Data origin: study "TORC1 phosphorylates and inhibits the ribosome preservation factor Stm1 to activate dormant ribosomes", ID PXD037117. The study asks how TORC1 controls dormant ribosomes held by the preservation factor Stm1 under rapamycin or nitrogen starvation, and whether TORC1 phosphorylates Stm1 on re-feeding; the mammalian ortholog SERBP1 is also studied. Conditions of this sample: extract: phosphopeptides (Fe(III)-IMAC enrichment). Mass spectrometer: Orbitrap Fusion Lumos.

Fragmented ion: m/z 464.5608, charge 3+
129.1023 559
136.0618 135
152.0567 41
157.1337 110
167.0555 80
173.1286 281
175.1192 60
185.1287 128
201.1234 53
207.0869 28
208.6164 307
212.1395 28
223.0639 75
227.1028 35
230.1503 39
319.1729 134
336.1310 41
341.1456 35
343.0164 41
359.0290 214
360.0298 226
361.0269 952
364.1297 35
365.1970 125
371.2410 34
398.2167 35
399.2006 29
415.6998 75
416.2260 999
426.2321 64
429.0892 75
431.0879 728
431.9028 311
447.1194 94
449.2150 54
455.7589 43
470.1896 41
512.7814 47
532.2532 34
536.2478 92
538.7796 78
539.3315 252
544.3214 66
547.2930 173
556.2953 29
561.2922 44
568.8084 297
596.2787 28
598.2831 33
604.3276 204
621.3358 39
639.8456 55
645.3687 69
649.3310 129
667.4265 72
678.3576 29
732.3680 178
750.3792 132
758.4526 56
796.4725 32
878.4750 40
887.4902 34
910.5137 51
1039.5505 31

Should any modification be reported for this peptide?
Yes, as follows: phosphorylation on S3.

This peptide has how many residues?
It has 12 residues.

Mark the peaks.
mz,ion
173.1286,a2
175.1192,y1
201.1234,b2
208.6164,y4^2
319.1729,y3
398.2167,y4-H2O
399.2006,y4-NH3
416.2260,y4
431.9028,p-H3PO4^3
512.7814,y9^2
536.2478,b5-H3PO4
544.3214,y5
547.2930,y10-H3PO4^2
596.2787,y10^2
645.3687,y6
649.3310,b6-H3PO4
750.3792,b7-H3PO4
758.4526,y7
878.4750,b8-H3PO4
887.4902,y8

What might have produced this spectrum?
SLS[+79.9663]HELTKPSGR - fairly high, 95%

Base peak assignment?
The ion y4 gives the peak at m/z 416.2260; it corresponds to the last 4 residues (PSGR), charge 1+.

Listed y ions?
y1, y3, y4, y5, y6, y7, y8, y9 and y10.

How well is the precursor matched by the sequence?
The calculated m/z equals 464.5608; accordingly, the error equals 0.0 ppm.